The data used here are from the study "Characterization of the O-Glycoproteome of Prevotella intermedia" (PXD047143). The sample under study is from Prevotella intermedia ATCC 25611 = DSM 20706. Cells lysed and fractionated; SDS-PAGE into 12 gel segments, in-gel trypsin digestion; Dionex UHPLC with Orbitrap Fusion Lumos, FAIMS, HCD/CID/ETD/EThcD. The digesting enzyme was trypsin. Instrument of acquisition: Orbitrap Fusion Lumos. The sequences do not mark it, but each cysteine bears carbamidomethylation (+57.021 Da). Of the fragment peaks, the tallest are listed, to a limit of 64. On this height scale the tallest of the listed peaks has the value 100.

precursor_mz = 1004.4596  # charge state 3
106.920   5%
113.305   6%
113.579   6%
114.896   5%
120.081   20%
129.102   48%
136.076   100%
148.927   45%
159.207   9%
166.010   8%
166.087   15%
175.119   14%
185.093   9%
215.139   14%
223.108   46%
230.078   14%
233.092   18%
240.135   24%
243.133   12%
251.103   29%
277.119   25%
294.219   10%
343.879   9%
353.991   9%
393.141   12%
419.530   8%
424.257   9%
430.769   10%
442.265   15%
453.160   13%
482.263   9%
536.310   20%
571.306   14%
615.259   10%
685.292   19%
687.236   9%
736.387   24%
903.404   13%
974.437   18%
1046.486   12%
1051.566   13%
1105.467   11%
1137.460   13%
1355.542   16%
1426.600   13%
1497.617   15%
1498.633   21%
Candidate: YSSDPSEYHAFAAAYNDATTIAEKLEF (probable)
Calculated mass: 3010.3509 Da
Precursor mass error: +2.0 ppm
Measured neutral mass: 3010.357 Da
Peptide ends: one end was not made by the enzyme
Fragment matches:
y1 166.087
y4 536.310
y6 736.387
y9 1051.566
b2 251.103
b4 453.160
b10 1137.460
b12 1355.542
b13 1426.600
b14 1497.617
y2-H2O 277.119
b2-H2O 233.092
a2 223.108
int(PS) 185.093
int(TI) 215.139
int(ND) 230.078
int(LE) 243.133
int(YND) 393.141
int(IAEK) 442.265
int(PSEYHA) 685.292
imm F 120.081
imm Y 136.076
b14 iso1 1498.633